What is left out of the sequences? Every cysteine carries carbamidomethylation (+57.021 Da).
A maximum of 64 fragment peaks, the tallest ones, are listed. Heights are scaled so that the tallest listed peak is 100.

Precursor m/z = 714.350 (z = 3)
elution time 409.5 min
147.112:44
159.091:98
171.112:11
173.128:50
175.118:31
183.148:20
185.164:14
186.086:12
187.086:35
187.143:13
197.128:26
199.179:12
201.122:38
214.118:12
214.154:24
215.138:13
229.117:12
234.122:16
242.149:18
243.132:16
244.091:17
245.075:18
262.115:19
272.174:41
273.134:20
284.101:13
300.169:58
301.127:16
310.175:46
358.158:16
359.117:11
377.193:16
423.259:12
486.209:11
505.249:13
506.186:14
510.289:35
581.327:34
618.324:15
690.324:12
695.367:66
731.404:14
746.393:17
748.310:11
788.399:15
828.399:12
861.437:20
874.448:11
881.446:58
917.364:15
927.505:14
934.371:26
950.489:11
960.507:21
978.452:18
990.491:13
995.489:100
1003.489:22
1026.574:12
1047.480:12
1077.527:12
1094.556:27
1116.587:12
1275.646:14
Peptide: LWFNEDELVNWNASLYK (99%)
Mods: none
Share of listed intensity explained: 64%
Source protein: Nucleoside diphosphate kinase (TRIADDRAFT_49508, B3S5J6)
Position in protein: 131-147
Observed mass: 2140.028 Da
Order taken from the database: L1-W2, F3-E5, D6-L8
Assignments: 995.489: y8; 159.091: imm(W); 695.367: y6; 881.446: y7; 300.169: b2; 173.128: int SL-CO; 310.175: y2; 147.112: y1; 272.174: a2; 201.122: int SL; 510.289: y4; 581.327: y5; 1094.556: y9; 273.134: int NW-CO; 262.115: int FN; 245.075: int ED; 244.091: int NE; 301.127: int NW; 243.132: int EL; 358.158: int DEL; 234.122: int FN-CO; 917.364: b7-NH3; 506.186: int FNED; 215.138: int EL-CO; 690.324: b5; 214.118: int VN; 186.086: int NA; 1047.480: b8; 423.259: y3; 1077.527: y9-NH3; 486.209: int NWNA; 359.117: int NED

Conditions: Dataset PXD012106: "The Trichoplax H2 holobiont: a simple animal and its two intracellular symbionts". Source species: Trichoplax sp. H2. Experimental condition: material: whole animals. The peptides come from proteins digested with trypsin. Fragment spectra were generated by HCD and measured on Q Exactive.